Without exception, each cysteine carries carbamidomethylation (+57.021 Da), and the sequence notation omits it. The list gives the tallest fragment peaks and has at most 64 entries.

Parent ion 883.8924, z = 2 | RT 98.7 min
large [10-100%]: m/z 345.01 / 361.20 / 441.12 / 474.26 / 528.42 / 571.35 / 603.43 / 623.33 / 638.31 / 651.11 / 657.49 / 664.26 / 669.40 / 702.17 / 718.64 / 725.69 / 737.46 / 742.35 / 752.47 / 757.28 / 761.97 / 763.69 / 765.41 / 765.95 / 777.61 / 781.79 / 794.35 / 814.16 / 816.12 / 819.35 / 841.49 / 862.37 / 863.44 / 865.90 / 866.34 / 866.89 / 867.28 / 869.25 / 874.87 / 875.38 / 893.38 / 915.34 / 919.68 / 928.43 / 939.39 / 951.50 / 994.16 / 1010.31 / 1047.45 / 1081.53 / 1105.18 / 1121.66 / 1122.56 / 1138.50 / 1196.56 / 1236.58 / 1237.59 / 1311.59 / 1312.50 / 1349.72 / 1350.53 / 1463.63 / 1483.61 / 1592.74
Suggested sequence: VNELDDAEYDELWR
Reliability: confident, 99%
Not ruled out: nothing close
Molecular formula: C77H111N19O29
Calculated monoisotopic mass: 1765.7795 Da
Precursor error: -5.2 ppm
Intensity explained: 24%
Backbone bonds with an ion: 9 of 13
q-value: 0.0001
Protein: HIT domain-containing protein (AB1Y20_007892, A0AB34ITG2)
Protein's organism: Prymnesium parvum
Measured neutral mass: 1765.770 Da
Residues whose order the peaks leave open: V1-N2, E3-L4, E8-D10
What each peak is: y2 (361.20), y3 (474.26), y4 (603.43), y7 (1010.31), y8 (1081.53), y9 (1196.56), y10 (1311.59), y12(2+) (777.61), b5 (571.35), b7 (757.28), b13 (1592.74), prec-H2O(2+) (874.87), y10 iso1 (1312.50)

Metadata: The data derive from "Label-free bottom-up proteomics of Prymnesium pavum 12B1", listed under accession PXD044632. The specimen is from Prymnesium parvum. Experimental condition: strain: 12B1; material: lyophilized cell pellet; extract: tryptic peptides (urea/SDS lysate). For digestion, trypsin was used. Precursors were fragmented using CID; instrument: Orbitrap Fusion. Fragment m/z values are accurate only to about 0.5.